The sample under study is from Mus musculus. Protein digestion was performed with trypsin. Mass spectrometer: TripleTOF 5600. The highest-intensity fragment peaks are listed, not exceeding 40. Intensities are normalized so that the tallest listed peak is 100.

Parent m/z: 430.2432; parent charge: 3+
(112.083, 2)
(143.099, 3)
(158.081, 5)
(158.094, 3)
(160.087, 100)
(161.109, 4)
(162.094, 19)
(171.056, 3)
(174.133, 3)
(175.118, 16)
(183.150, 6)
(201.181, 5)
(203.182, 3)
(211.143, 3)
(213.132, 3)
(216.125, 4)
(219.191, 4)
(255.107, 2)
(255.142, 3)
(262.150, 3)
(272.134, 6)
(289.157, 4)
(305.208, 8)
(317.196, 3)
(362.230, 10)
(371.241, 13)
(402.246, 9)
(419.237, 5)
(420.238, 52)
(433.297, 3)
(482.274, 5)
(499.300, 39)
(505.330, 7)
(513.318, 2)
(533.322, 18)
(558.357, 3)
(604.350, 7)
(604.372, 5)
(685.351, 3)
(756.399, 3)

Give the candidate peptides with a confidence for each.
[+304.2054]-DLAADPLNR, 99%

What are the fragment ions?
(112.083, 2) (?)
(143.099, 3) (?)
(158.081, 5) (?)
(158.094, 3) (y1-NH3)
(160.087, 100) (?)
(161.109, 4) (?)
(162.094, 19) (?)
(171.056, 3) (?)
(174.133, 3) (?)
(175.118, 16) (y1)
(183.150, 6) (internal-PL-CO)
(201.181, 5) (?)
(203.182, 3) (?)
(211.143, 3) (internal-PL)
(213.132, 3) (?)
(216.125, 4) (?)
(219.191, 4) (?)
(255.107, 2) (?)
(255.142, 3) (?)
(262.150, 3) (?)
(272.134, 6) (y2-NH3)
(289.157, 4) (y2)
(305.208, 8) (?)
(317.196, 3) (?)
(362.230, 10) (?)
(371.241, 13) (?)
(402.246, 9) (y3)
(419.237, 5) (?)
(420.238, 52) (b1)
(433.297, 3) (?)
(482.274, 5) (y4-NH3)
(499.300, 39) (y4)
(505.330, 7) (a2)
(513.318, 2) (?)
(533.322, 18) (b2)
(558.357, 3) (?)
(604.350, 7) (?)
(604.372, 5) (b3)
(685.351, 3) (y6)
(756.399, 3) (y7)

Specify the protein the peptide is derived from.
Armadillo repeat-containing protein 1 (Armc1, Q9D7A8), residues 23 to 31.